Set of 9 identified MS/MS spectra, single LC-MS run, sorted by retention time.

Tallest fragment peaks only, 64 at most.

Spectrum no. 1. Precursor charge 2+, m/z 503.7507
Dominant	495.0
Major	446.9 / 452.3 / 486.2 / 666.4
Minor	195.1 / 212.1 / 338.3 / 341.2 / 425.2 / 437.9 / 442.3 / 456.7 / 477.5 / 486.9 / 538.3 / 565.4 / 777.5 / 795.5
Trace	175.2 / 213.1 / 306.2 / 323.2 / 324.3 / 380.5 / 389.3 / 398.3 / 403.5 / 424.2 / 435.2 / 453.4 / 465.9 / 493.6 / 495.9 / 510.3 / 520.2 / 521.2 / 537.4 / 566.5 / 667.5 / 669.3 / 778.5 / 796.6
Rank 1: NPETINYR
Confidence: secure, 99%
PTMs: none
Theoretical neutral mass: 1005.4880 Da
Ion assignments: y1 175.2; y2 338.3; y3 452.3; y4 565.4; y5 666.4; y6 795.5; y7²⁺ 446.9; b2 212.1; b3 341.2; b4 442.3; y6-H2O 777.5; y6-H2O²⁺ 389.3; b2-NH3 195.1; b3-H2O 323.2; b4-H2O 424.2; b4-NH3 425.2; b5-H2O 537.4; b5-NH3 538.3; parent-H2O²⁺ 495.0; y3 M+1 453.4; y4 M+1 566.5; y5 M+1 667.5; y6 M+1 796.6

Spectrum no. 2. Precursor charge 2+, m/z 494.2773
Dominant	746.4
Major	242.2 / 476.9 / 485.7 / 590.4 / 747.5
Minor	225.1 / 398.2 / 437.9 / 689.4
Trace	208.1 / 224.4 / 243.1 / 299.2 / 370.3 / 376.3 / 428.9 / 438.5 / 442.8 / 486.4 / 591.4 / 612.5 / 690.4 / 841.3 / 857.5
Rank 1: LQGVTINDK
Confidence: secure, 99%
PTMs: none
Theoretical neutral mass: 986.5397 Da
Ion assignments: y3 376.3; y5 590.4; y6 689.4; y7 746.4; y8²⁺ 437.9; b2 242.2; b3 299.2; b4 398.2; b6 612.5; y8-NH3 857.5; y8-H2O²⁺ 428.9; b2-NH3 225.1; a4 370.3; parent-H2O²⁺ 485.7; y5 M+1 591.4; y6 M+1 690.4; y7 M+1 747.5

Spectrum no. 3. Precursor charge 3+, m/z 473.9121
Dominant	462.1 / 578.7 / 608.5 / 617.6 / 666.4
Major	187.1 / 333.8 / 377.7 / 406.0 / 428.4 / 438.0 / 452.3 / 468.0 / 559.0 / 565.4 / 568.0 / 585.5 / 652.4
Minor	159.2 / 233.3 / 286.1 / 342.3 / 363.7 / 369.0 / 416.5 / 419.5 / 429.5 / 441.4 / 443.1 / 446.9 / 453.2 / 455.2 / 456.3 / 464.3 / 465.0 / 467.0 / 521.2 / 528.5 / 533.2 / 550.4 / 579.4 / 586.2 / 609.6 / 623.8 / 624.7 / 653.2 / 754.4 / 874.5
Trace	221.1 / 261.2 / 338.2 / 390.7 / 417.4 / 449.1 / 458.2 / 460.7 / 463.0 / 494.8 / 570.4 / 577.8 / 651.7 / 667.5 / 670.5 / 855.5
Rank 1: GEVKNPETINYR
Confidence: secure, 99%
PTMs: none
Theoretical neutral mass: 1418.7154 Da
Ion assignments: y2 338.2; y3 452.3; y4 565.4; y5 666.4; y5²⁺ 333.8; y7²⁺ 446.9; y9²⁺ 568.0; y10²⁺ 617.6; y11³⁺ 455.2; b2 187.1; b7 754.4; b7²⁺ 377.7; b8 855.5; b8²⁺ 428.4; b11²⁺ 623.8; y7-H2O 874.5; y7-H2O²⁺ 438.0; y9-H2O²⁺ 559.0; y10-H2O²⁺ 608.5; b7-H2O²⁺ 369.0; a2 159.2; parent-H2O³⁺ 468.0; y3 M+1 453.2; y5 M+1 667.5

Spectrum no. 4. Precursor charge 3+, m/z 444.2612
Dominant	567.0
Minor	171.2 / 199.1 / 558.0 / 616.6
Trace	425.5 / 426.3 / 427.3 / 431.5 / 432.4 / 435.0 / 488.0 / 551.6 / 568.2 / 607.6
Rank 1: VVGTITGAEISRK
Confidence: probable, 90%
PTMs: none
Theoretical neutral mass: 1329.7616 Da
Ion assignments: y11²⁺ 567.0; y12²⁺ 616.6; b2 199.1; y11-H2O²⁺ 558.0; a2 171.2

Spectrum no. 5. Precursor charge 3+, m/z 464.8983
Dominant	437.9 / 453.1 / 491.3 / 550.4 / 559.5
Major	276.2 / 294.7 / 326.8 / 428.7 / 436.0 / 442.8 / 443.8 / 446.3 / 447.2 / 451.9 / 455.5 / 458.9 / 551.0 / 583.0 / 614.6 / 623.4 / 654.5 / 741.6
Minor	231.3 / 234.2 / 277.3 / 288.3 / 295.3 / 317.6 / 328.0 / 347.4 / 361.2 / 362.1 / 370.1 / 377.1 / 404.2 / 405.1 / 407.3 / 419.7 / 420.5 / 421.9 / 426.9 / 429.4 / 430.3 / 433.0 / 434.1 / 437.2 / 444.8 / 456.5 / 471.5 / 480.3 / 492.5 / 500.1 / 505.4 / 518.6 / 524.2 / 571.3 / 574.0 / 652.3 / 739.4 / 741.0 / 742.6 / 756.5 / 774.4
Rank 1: FKTGAM[Oxidation]SYGSISK
Confidence: secure, 99%
PTMs: oxidation on M6
Theoretical neutral mass: 1391.6755 Da
Ion assignments: y2 234.2; y3 347.4; y5 491.3; y6 654.5; y7 741.6; y11²⁺ 559.5; y12²⁺ 623.4; b2 276.2; b5 505.4; b6 652.3; b6²⁺ 326.8; b7 739.4; b7²⁺ 370.1; b8²⁺ 451.9; b7-H2O²⁺ 361.2; b8-H2O²⁺ 442.8; y4 or b4 434.1; parent-H2O³⁺ 458.9; y5 M+1 492.5; y7 M+1 742.6

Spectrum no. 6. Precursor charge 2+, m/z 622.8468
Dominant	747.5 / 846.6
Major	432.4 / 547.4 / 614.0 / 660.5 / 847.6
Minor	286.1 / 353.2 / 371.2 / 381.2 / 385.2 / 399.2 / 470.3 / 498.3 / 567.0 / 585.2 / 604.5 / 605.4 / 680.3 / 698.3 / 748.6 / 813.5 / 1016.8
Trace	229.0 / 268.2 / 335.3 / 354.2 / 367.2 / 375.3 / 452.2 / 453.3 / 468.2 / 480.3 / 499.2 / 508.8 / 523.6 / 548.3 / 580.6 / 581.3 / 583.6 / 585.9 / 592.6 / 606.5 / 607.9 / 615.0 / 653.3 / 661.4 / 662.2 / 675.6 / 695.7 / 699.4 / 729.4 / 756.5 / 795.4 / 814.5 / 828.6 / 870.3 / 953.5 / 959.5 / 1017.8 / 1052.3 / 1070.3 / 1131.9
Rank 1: IDGIVSLDGTVR
Confidence: secure, 99%
PTMs: none
Theoretical neutral mass: 1243.6772 Da
Ion assignments: y4 432.4; y5 547.4; y6 660.5; y7 747.5; y8 846.6; y10 1016.8; y10²⁺ 508.8; b2 229.0; b3 286.1; b4 399.2; b5 498.3; b6 585.2; b7 698.3; b8 813.5; y8-H2O 828.6; b4-H2O 381.2; b7-H2O 680.3; b8-H2O 795.4; a4 371.2; a5 470.3; parent-H2O²⁺ 614.0; b5 M+1 499.2; y5 M+1 548.3; y6 M+1 661.4; b7 M+1 699.4; y7 M+1 748.6; b8 M+1 814.5; y8 M+1 847.6; y10 M+1 1017.8

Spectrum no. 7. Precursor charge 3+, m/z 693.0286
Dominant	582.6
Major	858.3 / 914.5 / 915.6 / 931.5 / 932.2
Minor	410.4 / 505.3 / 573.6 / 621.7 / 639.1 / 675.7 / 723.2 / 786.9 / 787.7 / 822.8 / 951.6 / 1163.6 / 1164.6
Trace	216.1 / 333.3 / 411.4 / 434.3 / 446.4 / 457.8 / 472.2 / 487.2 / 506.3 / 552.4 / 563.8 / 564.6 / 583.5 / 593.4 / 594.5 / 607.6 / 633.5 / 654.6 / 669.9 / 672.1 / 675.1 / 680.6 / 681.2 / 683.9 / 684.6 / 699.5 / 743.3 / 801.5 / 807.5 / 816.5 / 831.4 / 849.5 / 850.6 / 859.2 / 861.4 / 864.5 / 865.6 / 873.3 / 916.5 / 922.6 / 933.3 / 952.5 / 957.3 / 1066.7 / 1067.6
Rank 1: SQM[Oxidation]AAKPALPDSGDVFISVK
Confidence: secure, 99%
PTMs: oxidation on M3
Theoretical neutral mass: 2076.0561 Da
Ion assignments: y3 333.3; y5 593.4; y7 807.5; y8 864.5; y9 951.6; y11 1163.6; y11²⁺ 582.6; y12²⁺ 639.1; y14²⁺ 723.2; y15²⁺ 786.9; y16²⁺ 822.8; y17²⁺ 858.3; y18²⁺ 931.5; b2 216.1; b4 434.3; b5 505.3; b8 801.5; b9 914.5; b11²⁺ 563.8; y11-H2O²⁺ 573.6; y18-H2O²⁺ 922.6; b5-H2O 487.2; y5 M+1 594.5; y8 M+1 865.6; b9 M+1 915.6; y9 M+1 952.5; y11 M+1 1164.6

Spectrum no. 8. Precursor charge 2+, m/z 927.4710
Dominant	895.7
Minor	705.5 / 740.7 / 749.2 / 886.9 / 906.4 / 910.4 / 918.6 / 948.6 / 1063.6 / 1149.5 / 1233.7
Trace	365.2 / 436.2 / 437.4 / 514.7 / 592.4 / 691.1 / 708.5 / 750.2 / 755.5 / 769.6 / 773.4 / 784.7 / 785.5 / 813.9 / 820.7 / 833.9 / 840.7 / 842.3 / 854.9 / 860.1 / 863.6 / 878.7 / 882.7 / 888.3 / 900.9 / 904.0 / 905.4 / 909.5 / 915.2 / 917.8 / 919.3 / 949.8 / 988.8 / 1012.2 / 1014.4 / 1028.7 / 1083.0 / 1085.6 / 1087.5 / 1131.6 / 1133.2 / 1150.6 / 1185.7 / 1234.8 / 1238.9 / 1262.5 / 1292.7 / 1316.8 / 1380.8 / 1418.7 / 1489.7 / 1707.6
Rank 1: STGEVM[Oxidation]GLDKDLGVAFAK
Confidence: secure, 99%
PTMs: oxidation on M6
Theoretical neutral mass: 1852.9241 Da
Ion assignments: y4 436.2; y6 592.4; y7 705.5; y9 948.6; y10 1063.6; y12 1233.7; y13 1380.8; y13²⁺ 691.1; y14²⁺ 740.7; b9 906.4; b11 1149.5; b12 1262.5; b14 1418.7; b15 1489.7; b9-H2O 888.3; b11-H2O 1131.6; parent-H2O²⁺ 918.6; b11 M+1 1150.6; y12 M+1 1234.8

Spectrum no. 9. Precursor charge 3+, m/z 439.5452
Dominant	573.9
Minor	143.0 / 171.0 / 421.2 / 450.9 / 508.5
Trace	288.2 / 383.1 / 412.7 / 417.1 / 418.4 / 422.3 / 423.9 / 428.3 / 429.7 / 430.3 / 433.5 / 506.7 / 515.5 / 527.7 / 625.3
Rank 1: GLMDFKFDESK
Confidence: probable, 90%
PTMs: none
Theoretical neutral mass: 1315.6118 Da
Ion assignments: y7²⁺ 450.9; y8²⁺ 508.5; y9²⁺ 573.9; y9³⁺ 383.1; b2 171.0; a2 143.0

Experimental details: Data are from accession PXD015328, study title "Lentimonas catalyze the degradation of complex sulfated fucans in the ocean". Experimental condition: organism: Lentimonas sp; material: cells; extract: soluble proteins, in-gel tryptic digest. Proteolytic enzyme: trypsin. The measurements used LTQ Orbitrap as the mass spectrometer and CID for fragmentation. Fragment m/z values are accurate only to about 0.5.